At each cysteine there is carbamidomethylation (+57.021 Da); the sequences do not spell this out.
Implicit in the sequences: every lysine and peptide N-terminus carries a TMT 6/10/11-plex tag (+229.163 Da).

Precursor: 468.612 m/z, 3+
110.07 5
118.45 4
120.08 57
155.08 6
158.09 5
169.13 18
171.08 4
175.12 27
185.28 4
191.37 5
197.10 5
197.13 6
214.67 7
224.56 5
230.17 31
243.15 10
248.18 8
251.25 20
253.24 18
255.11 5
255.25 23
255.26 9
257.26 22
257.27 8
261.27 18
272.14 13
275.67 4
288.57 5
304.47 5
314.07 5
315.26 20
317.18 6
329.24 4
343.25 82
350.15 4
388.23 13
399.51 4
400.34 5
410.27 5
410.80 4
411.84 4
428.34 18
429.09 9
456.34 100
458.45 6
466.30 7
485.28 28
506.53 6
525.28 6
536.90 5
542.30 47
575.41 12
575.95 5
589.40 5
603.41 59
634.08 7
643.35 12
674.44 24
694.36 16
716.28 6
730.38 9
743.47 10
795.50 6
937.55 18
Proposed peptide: LIFASTGPVNR, probability 99%
Chemical formula: C61[13C]4H107N16[15N]O17
Calculated mass: 1402.8135 Da
Matched intensity: 66%
Backbone bonds with an ion: 9 of 10
Neutral mass: 1402.814 Da
Order not shown by the fragments: V9-N10
Labelled peaks:
120.08  immonium F
155.08  int GP
158.09  y1-NH3
169.13  int PV-CO
175.12  y1
197.13  int PV
230.17  whole tag
243.15  y4²⁺
272.14  y2-NH3
315.26  a1
343.25  b1
388.23  y3
428.34  a2
456.34  b2
485.28  y4
525.28  y5-NH3
542.30  y5
575.41  a3
603.41  b3
643.35  y6
674.44  b4
730.38  y7
743.47  b5-H2O

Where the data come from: The sample comes from Cyprinodon variegatus. Experimental condition: run type: fraction series; material: liver; sex: male; TMT mix: 5 ethinyl estradiol 100 ng/L pools and 5 solvent control (DMSO) pools; time: 7 days exposure. Proteolysis: trypsin. The mass spectrometer was LTQ Orbitrap Elite.